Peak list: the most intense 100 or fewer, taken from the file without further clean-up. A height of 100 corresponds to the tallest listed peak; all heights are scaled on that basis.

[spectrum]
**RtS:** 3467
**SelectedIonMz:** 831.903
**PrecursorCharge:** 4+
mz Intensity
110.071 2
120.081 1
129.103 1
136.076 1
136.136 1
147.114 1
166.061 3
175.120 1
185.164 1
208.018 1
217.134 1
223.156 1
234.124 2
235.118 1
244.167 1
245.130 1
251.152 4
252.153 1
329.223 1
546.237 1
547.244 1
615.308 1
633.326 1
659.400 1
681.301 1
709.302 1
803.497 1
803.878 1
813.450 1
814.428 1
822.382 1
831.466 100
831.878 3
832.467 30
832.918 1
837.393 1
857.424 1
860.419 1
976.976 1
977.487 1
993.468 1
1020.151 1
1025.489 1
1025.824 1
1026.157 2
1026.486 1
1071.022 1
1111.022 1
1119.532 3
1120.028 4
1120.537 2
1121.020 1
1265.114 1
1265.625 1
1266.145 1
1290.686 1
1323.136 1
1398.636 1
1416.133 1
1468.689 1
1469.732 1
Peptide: IHPFWDYKPGMPHLHAQEENNNFSIFR [probable, 90%]
Chemical formula: C154H214N42O40S
Theoretical neutral mass: 3323.5723 Da
Cleavages seen: 6 of 26
Fragment annotation:
- 175.12: y1
- 1468.69: y12
- 976.98: y16²⁺
- 1119.53: y19²⁺
- 1265.11: y21²⁺
- 1025.49: y25³⁺
- 251.15: b2
- 1111.02: y19-NH3²⁺
- 223.16: a2
- 217.13: internal-PF-CO
- 235.12: internal-HP
- 245.13: internal-PF
- 546.24: internal-PFWD
- 633.33: internal-PGMPHL
- 709.30: internal-PFWDY
- 837.39: internal-PFWDYK
- 110.07: imm H
- 120.08: imm F
- 136.08: imm Y
- 252.15: b2 M+1
- 547.24: internal-PFWD M+1
- 1025.82: y25³⁺ M+1
- 1026.16: y25³⁺ M+2
- 1026.49: y25³⁺ M+3
- 1120.03: y19²⁺ M+1
- 1120.54: y19²⁺ M+2
- 1265.63: y21²⁺ M+1

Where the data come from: Sample organism: Saccharomyces cerevisiae. Recorded for this sample: material: mitochondria; genotype: wild type; method: Orbitrap Exploris 480, DDA positive mode. Protease for the digest: trypsin. Method used for fragmentation: HCD.